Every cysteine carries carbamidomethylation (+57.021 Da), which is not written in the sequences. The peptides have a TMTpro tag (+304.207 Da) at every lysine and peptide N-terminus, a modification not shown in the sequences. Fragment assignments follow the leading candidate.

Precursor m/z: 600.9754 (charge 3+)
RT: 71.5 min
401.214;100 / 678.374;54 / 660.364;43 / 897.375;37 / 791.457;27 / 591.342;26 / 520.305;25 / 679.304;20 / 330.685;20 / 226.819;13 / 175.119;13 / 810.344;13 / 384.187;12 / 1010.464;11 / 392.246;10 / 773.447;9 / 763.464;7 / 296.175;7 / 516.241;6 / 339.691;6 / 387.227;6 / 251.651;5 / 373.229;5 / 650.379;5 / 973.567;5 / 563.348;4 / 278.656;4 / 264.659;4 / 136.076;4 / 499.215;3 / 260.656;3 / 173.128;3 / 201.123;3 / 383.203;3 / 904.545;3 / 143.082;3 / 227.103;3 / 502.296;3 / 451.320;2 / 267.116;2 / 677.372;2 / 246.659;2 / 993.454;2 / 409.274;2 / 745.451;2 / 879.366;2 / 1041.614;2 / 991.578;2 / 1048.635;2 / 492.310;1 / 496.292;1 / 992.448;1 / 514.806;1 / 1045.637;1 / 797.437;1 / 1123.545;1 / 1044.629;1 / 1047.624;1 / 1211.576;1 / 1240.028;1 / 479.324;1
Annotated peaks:
m/z 175.119: y1
m/z 401.214: y3
m/z 516.241: y4
m/z 679.304: y5
m/z 810.344: y6
m/z 897.375: y7
m/z 1010.464: y8
m/z 1123.545: y9
m/z 392.246: b1
m/z 520.305: b2
m/z 591.342: b3
m/z 678.374: b4
m/z 791.457: b5
m/z 904.545: b6
m/z 991.578: b7
m/z 383.203: y3-H2O
m/z 384.187: y3-NH3
m/z 499.215: y4-NH3
m/z 879.366: y7-H2O
m/z 992.448: y8-H2O
m/z 502.296: b2-H2O
m/z 660.364: b4-H2O
m/z 773.447: b5-H2O
m/z 973.567: b7-H2O
m/z 492.310: a2
m/z 563.348: a3
m/z 650.379: a4
m/z 763.464: a5
m/z 173.128: SL-CO internal
m/z 201.123: SL internal
m/z 227.103: PE internal
m/z 136.076: imm(Y)
Possible sequences:
  SQASLLSMYDPER (confidence 99%)
PTMs: only the fixed ones | Chemical formula: C71[13C]7H126N18[15N]2O26S | Error: -0.3 ppm | Matched intensity: 81% | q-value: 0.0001 | Protein: Molybdopterin oxidoreductase, iron-sulfur binding subunit (hmoA, Q6MML9) | Organism: Bdellovibrio bacteriovorus | Observed mass: 1799.904 Da | Order taken from the database: P11-E12

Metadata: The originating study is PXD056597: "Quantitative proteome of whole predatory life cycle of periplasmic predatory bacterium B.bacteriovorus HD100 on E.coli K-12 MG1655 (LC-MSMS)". The sample was sourced from Bdellovibrio bacteriovorus HD100. Sample details: strain: HD100 and K-12 MG1655; material: cell pellet; genotype: wild type; medium: Ca/HEPES buffer. The peptides come from proteins digested with trypsin. Measured on Orbitrap Fusion Lumos.